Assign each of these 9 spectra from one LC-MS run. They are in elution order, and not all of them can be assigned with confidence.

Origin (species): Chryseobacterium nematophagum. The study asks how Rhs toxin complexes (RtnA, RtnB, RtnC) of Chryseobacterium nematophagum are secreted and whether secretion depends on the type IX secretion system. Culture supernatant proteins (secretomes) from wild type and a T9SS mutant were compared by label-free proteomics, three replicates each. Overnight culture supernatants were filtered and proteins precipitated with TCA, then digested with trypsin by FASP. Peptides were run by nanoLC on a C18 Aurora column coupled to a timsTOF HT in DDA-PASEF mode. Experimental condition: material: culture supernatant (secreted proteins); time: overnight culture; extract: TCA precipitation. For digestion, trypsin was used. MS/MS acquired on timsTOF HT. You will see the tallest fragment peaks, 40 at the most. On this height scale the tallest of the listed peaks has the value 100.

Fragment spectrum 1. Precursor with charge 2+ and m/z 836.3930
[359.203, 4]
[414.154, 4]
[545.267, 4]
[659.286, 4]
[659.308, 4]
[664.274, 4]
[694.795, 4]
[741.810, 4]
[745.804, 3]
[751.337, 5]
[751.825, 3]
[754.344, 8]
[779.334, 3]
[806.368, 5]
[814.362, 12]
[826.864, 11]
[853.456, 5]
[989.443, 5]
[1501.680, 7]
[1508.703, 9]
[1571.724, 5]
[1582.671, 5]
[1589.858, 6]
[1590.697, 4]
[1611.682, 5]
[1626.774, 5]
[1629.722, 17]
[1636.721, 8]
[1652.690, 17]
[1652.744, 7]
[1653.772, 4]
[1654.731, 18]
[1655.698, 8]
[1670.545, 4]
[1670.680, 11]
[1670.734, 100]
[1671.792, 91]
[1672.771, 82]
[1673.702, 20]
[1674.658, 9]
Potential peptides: {"GIIGNNNTNN(deam)NDASPR": "45%", "GIIGNNNTN(deam)NNDASPR": "20%", "another sequence or form": "35%"}
Same sequence; the site is what is uncertain.
Neutral mass: 1670.771 Da
Ions assigned (first sequence):
[359.203, 4] y3
[414.154, 4] none
[545.267, 4] y5
[659.286, 4] none
[659.308, 4] y6
[664.274, 4] none
[694.795, 4] y13++
[741.810, 4] none
[745.804, 3] none
[751.337, 5] y14++
[751.825, 3] none
[754.344, 8] none
[779.334, 3] none
[806.368, 5] none
[814.362, 12] none
[826.864, 11] none
[853.456, 5] none
[989.443, 5] y9
[1501.680, 7] y14
[1508.703, 9] none
[1571.724, 5] none
[1582.671, 5] none
[1589.858, 6] none
[1590.697, 4] none
[1611.682, 5] none
[1626.774, 5] none
[1629.722, 17] none
[1636.721, 8] none
[1652.690, 17] none
[1652.744, 7] none
[1653.772, 4] none
[1654.731, 18] none
[1655.698, 8] none
[1670.545, 4] none
[1670.680, 11] none
[1670.734, 100] none
[1671.792, 91] none
[1672.771, 82] none
[1673.702, 20] none
[1674.658, 9] none

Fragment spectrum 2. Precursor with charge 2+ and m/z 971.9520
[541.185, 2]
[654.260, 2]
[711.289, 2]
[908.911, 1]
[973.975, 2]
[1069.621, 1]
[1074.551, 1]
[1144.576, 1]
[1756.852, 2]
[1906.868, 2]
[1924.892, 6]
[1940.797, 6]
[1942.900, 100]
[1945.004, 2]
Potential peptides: {"DAHGC(cam)IGSAGYTYSQ(deam)VKK": "75%", "another sequence or form": "25%"}
Neutral mass: 1941.889 Da
Ions assigned:
[541.185, 2] b5
[654.260, 2] b6
[711.289, 2] b7
[908.911, 1] none
[973.975, 2] none
[1069.621, 1] none
[1074.551, 1] y9
[1144.576, 1] none
[1756.852, 2] y16
[1906.868, 2] none
[1924.892, 6] none
[1940.797, 6] none
[1942.900, 100] precursor
[1945.004, 2] none

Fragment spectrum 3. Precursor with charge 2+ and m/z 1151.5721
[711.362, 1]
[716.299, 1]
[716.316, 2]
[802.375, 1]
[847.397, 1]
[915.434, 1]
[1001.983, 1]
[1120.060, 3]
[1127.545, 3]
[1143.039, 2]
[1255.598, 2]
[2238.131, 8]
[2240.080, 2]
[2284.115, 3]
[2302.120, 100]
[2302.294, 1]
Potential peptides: {"TTVTDNTLSLQGMEVSM(ox)TTKK with an M+1 precursor": "40%", "TTVTDN(deam)TLSLQGMEVSM(ox)TTKK": "10%", "another sequence or form": "50%"}
The extra dalton could be deamidation or an isotope peak.
Neutral mass: 2301.130 Da (M+1 peak)
Ions assigned (first sequence):
[711.362, 1] y6
[716.299, 1] none
[716.316, 2] b7-NH3
[802.375, 1] none
[847.397, 1] none
[915.434, 1] b9-H2O
[1001.983, 1] none
[1120.060, 3] none
[1127.545, 3] y10
[1143.039, 2] none
[1255.598, 2] y11
[2238.131, 8] none
[2240.080, 2] none
[2284.115, 3] none
[2302.120, 100] none
[2302.294, 1] none

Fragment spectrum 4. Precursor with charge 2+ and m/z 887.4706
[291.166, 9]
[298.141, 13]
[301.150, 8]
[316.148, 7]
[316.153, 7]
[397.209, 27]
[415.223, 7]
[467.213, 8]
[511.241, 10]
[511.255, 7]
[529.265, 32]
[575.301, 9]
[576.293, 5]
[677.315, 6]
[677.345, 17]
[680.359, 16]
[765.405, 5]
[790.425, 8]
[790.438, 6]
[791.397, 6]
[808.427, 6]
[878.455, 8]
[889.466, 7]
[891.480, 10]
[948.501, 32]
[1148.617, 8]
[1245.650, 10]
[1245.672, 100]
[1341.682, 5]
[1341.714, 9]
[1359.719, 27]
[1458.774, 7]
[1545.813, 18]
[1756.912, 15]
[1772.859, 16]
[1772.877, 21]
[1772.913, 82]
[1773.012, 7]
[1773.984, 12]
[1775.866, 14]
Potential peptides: {"Q(deam)VSVNPSIGTLTEGVSGK": "98%"}
Theoretical neutral mass: 1772.9156 Da; Protein: Insulinase family protein (D1632_06190, A0A3M7L9I9); Protein positions: 590-607; Neutral mass: 1772.927 Da; Order not fixed by the main ion series: Q1-V2, S7-I8, E13-V15, S16-K18
Ions assigned:
[291.166, 9] y3
[298.141, 13] b3-H2O
[301.150, 8] int. SVN
[316.148, 7] b3
[316.153, 7] none
[397.209, 27] b4-H2O
[415.223, 7] b4
[467.213, 8] none
[511.241, 10] none
[511.255, 7] b5-H2O
[529.265, 32] b5
[575.301, 9] none
[576.293, 5] y6
[677.315, 6] none
[677.345, 17] y7
[680.359, 16] y14++
[765.405, 5] none
[790.425, 8] y8
[790.438, 6] none
[791.397, 6] none
[808.427, 6] b8-H2O
[878.455, 8] precursor-H2O++
[889.466, 7] none
[891.480, 10] y9
[948.501, 32] y10
[1148.617, 8] y12
[1245.650, 10] none
[1245.672, 100] y13
[1341.682, 5] none
[1341.714, 9] y14-H2O
[1359.719, 27] y14
[1458.774, 7] y15
[1545.813, 18] y16
[1756.912, 15] none
[1772.859, 16] none
[1772.877, 21] none
[1772.913, 82] none
[1773.012, 7] none
[1773.984, 12] none
[1775.866, 14] none

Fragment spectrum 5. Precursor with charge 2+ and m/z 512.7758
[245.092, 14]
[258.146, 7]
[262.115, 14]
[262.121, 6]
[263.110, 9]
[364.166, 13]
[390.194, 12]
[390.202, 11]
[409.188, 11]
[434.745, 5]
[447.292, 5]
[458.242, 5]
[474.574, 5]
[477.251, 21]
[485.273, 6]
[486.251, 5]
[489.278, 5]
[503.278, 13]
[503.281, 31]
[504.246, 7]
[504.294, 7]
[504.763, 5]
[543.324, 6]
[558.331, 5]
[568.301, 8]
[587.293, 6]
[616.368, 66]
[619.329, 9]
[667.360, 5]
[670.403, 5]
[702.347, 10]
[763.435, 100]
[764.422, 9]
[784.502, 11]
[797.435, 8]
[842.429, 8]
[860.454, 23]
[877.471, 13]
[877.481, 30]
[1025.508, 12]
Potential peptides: {"FNFLLNQ(deam)K": "70%", "FNFLLN(deam)QK": "25%"}
Same sequence; the site is what is uncertain.
Neutral mass: 1023.537 Da
Ions assigned (first sequence):
[245.092, 14] b2-NH3
[258.146, 7] y2-H2O
[262.115, 14] none
[262.121, 6] b2
[263.110, 9] none
[364.166, 13] none
[390.194, 12] none
[390.202, 11] y3
[409.188, 11] b3
[434.745, 5] none
[447.292, 5] none
[458.242, 5] none
[474.574, 5] none
[477.251, 21] none
[485.273, 6] y4-H2O
[486.251, 5] y4-NH3
[489.278, 5] none
[503.278, 13] none
[503.281, 31] y4
[504.246, 7] none
[504.294, 7] none
[504.763, 5] none
[543.324, 6] none
[558.331, 5] none
[568.301, 8] none
[587.293, 6] none
[616.368, 66] y5
[619.329, 9] none
[667.360, 5] none
[670.403, 5] none
[702.347, 10] none
[763.435, 100] y6
[764.422, 9] none
[784.502, 11] none
[797.435, 8] none
[842.429, 8] none
[860.454, 23] y7-NH3
[877.471, 13] none
[877.481, 30] y7
[1025.508, 12] none

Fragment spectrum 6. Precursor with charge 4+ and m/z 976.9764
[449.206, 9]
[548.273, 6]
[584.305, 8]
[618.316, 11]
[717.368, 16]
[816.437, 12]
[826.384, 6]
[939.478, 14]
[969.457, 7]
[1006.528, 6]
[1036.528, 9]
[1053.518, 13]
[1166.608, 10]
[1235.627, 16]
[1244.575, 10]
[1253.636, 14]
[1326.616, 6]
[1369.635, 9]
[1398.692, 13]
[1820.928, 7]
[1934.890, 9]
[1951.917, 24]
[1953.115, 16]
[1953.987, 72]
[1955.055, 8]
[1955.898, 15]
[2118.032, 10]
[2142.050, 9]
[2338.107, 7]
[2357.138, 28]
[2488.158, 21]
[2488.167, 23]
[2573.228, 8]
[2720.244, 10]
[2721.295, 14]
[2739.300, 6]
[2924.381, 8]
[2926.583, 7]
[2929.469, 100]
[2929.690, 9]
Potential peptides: {"KGEVPEEGINLSYMNTSIRPQDDFFGYVNGNWVK with an M+1 precursor": "90%"}
Theoretical neutral mass: 3902.8574 Da; Protein: M13 family peptidase (D1632_14280, A0A3M7LC85); Protein positions: 43-76; Neutral mass: 3903.876 Da (M+1 peak); Order not fixed by the main ion series: K1-G8, N15-T16, S17-F24, G26-Y27, N29-K34
Ions assigned:
[449.206, 9] none
[548.273, 6] none
[584.305, 8] none
[618.316, 11] b12-H2O++
[717.368, 16] y6
[816.437, 12] y7
[826.384, 6] b8
[939.478, 14] b9
[969.457, 7] none
[1006.528, 6] none
[1036.528, 9] y9
[1053.518, 13] b10
[1166.608, 10] b11
[1235.627, 16] b12-H2O
[1244.575, 10] y21++
[1253.636, 14] b12
[1326.616, 6] none
[1369.635, 9] y23++
[1398.692, 13] b13-H2O
[1820.928, 7] none
[1934.890, 9] none
[1951.917, 24] none
[1953.115, 16] none
[1953.987, 72] none
[1955.055, 8] none
[1955.898, 15] none
[2118.032, 10] none
[2142.050, 9] y18
[2338.107, 7] none
[2357.138, 28] y20
[2488.158, 21] none
[2488.167, 23] y21
[2573.228, 8] none
[2720.244, 10] y23-H2O
[2721.295, 14] b24
[2739.300, 6] none
[2924.381, 8] none
[2926.583, 7] none
[2929.469, 100] none
[2929.690, 9] none

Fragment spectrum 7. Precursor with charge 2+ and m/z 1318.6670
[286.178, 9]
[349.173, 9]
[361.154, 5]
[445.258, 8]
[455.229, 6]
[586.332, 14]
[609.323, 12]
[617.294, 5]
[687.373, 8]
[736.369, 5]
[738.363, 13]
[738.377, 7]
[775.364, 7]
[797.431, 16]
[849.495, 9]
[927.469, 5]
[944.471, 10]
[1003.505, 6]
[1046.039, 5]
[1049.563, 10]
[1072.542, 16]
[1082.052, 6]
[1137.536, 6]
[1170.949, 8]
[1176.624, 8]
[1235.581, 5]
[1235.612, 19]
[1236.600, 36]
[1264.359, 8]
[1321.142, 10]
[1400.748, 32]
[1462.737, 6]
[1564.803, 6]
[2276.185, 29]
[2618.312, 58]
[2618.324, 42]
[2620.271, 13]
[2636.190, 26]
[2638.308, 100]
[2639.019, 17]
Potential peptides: {"EMVILTQEQYPQPINIEFLSDK with an M+1 precursor": "85%", "another sequence or form": "15%"}
Theoretical neutral mass: 2634.3251 Da; Neutral mass: 2635.319 Da (M+1 peak); Order not fixed by the main ion series: E1-V3, Q7-E8, P11-I16, F18-L19, S20-K22
Ions assigned:
[286.178, 9] none
[349.173, 9] y3
[361.154, 5] none
[445.258, 8] none
[455.229, 6] b4-H2O
[586.332, 14] b5
[609.323, 12] y5
[617.294, 5] none
[687.373, 8] b6
[736.369, 5] none
[738.363, 13] y6
[738.377, 7] none
[775.364, 7] none
[797.431, 16] b7-H2O
[849.495, 9] none
[927.469, 5] none
[944.471, 10] b8
[1003.505, 6] none
[1046.039, 5] none
[1049.563, 10] none
[1072.542, 16] b9
[1082.052, 6] y18++
[1137.536, 6] none
[1170.949, 8] none
[1176.624, 8] none
[1235.581, 5] none
[1235.612, 19] b10
[1236.600, 36] none
[1264.359, 8] none
[1321.142, 10] none
[1400.748, 32] y12
[1462.737, 6] none
[1564.803, 6] none
[2276.185, 29] y19
[2618.312, 58] none
[2618.324, 42] none
[2620.271, 13] none
[2636.190, 26] none
[2638.308, 100] none
[2639.019, 17] none

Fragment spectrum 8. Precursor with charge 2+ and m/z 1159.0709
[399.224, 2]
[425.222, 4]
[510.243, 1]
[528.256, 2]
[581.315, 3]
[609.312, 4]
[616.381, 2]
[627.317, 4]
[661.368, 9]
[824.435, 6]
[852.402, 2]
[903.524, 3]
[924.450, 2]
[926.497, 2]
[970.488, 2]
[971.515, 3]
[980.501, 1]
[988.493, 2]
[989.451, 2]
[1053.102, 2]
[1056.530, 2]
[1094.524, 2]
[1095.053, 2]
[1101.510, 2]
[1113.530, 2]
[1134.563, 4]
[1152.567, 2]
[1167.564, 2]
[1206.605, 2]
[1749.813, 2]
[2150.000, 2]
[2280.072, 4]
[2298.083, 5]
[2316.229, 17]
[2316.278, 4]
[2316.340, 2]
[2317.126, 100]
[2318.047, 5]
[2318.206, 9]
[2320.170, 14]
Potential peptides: {"EPMIGVNQ(deam)ELAYFYPELFR": "55%", "EPMIGVN(deam)QELAYFYPELFR": "30%", "another sequence or form": "15%"}
Same sequence; the site is what is uncertain.
Protein: Alpha-S1-casein (CSN1S1, P02662); Protein positions: 148-166; Neutral mass: 2316.127 Da
Ions assigned (first sequence):
[399.224, 2] none
[425.222, 4] none
[510.243, 1] b5-H2O
[528.256, 2] b5
[581.315, 3] none
[609.312, 4] b6-H2O
[616.381, 2] none
[627.317, 4] b6
[661.368, 9] y5
[824.435, 6] y6
[852.402, 2] b8-H2O
[903.524, 3] none
[924.450, 2] none
[926.497, 2] none
[970.488, 2] none
[971.515, 3] y7
[980.501, 1] y16++
[988.493, 2] none
[989.451, 2] none
[1053.102, 2] none
[1056.530, 2] none
[1094.524, 2] none
[1095.053, 2] none
[1101.510, 2] none
[1113.530, 2] none
[1134.563, 4] y8
[1152.567, 2] none
[1167.564, 2] none
[1206.605, 2] none
[1749.813, 2] none
[2150.000, 2] none
[2280.072, 4] none
[2298.083, 5] none
[2316.229, 17] none
[2316.278, 4] none
[2316.340, 2] none
[2317.126, 100] precursor
[2318.047, 5] none
[2318.206, 9] none
[2320.170, 14] none

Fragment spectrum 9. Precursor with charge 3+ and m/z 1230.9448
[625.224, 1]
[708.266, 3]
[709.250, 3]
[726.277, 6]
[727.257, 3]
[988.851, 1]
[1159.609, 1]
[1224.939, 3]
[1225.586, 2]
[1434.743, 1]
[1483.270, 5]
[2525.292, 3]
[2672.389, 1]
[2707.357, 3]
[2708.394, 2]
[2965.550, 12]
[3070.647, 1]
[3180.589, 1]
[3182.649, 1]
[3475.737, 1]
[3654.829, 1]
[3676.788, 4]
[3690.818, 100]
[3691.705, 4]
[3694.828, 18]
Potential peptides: {"ESMYNTPPVFPVYASLLTLQHLENN(deam)GGIAAAESR": "25%", "ESMYNTPPVFPVYASLLTLQ(deam)HLENNGGIAAAESR": "5%", "another sequence or form": "70%"}
Same sequence; the site is what is uncertain.
Neutral mass: 3689.813 Da
Ions assigned (first sequence):
[625.224, 1] b5
[708.266, 3] b6-H2O
[709.250, 3] b6-NH3
[726.277, 6] b6
[727.257, 3] none
[988.851, 1] none
[1159.609, 1] none
[1224.939, 3] precursor-H2O+++
[1225.586, 2] none
[1434.743, 1] y27++
[1483.270, 5] y28++
[2525.292, 3] y24
[2672.389, 1] y25
[2707.357, 3] none
[2708.394, 2] none
[2965.550, 12] y28
[3070.647, 1] none
[3180.589, 1] y30
[3182.649, 1] none
[3475.737, 1] none
[3654.829, 1] none
[3676.788, 4] none
[3690.818, 100] precursor
[3691.705, 4] none
[3694.828, 18] none